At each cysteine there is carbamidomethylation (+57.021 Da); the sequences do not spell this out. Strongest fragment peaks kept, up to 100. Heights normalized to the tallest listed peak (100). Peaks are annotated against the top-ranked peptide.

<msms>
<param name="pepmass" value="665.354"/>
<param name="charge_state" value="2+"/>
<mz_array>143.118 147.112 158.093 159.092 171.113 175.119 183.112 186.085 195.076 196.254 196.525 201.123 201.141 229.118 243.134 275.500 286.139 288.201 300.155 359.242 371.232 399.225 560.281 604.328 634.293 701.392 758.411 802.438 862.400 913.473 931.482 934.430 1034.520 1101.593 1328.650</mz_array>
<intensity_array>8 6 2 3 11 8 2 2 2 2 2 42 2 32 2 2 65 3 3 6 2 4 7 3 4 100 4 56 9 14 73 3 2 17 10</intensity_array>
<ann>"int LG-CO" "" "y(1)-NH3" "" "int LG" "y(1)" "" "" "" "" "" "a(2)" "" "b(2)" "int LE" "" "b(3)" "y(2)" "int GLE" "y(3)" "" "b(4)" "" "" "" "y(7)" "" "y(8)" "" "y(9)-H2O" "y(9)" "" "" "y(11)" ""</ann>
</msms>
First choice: DLGLETPSSAAIR - 99%
Intensity explained: 87%; Backbone bonds with an ion: 8 of 12; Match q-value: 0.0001; From protein: Mediator of RNA polymerase II transcription subunit 13 (let-19, Q93442); Residues: 2702-2714; Organism: Caenorhabditis elegans; Measured neutral mass: 1328.693 Da; Residues the ladder does not order: D1-L2, P7-A10

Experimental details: The sample was taken from Caenorhabditis elegans. Whole-worm lysate pulldown with biotinylated modified RNA baits; TCEP reduction, iodoacetamide alkylation, Lys-C/trypsin digestion, C18 desalting; nano RP-LC (50 cm EASY-Spray C18, 4 h gradient) on Q Exactive, DDA top-15 HCD; MaxQuant, iBAQ. Recorded for this sample: material: whole worm lysate, RNA bait pulldown; time: gravid adult; medium: NGM plates with E. coli HB101. Digestion: trypsin. Note that the instrument was Q Exactive. The peak lists were processed by MaxQuant, which moves fragments of known charge to their 1+ m/z.